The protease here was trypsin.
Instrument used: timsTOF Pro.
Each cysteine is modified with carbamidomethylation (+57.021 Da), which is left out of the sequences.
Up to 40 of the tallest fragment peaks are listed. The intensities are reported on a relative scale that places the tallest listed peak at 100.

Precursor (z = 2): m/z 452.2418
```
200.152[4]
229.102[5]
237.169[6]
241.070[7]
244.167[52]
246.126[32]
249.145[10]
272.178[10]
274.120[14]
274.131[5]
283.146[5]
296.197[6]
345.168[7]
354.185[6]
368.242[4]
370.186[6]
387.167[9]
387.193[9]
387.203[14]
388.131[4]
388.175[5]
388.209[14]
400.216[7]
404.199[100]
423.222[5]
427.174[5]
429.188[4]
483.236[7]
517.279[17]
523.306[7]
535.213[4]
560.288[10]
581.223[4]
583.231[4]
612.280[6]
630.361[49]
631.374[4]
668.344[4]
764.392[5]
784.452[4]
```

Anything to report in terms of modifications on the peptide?
None.

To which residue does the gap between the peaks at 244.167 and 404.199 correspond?
The residue mass of cysteine (C) with carbamidomethylation is 160.031, which matches the gap of 160.032.

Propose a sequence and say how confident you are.
SWLLCPK [very likely, 95%]

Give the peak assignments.
244.167,y2
404.199,y3
517.279,y4
630.361,y5
274.120,b2
387.203,b3
387.167,y3-NH3
400.216,y6-NH3^2+
246.126,a2

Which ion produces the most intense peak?
mz=404.199; ion=y3; description=the last 3 residues (CPK), charge 1+

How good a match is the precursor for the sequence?
Theoretical m/z 452.2415; mass error +0.7 ppm.

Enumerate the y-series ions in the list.
y2, y3, y4 and y5.

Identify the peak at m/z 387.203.
The peak at m/z 387.203 is assigned to b3, which represents the first 3 residues (SWL), charge 1+.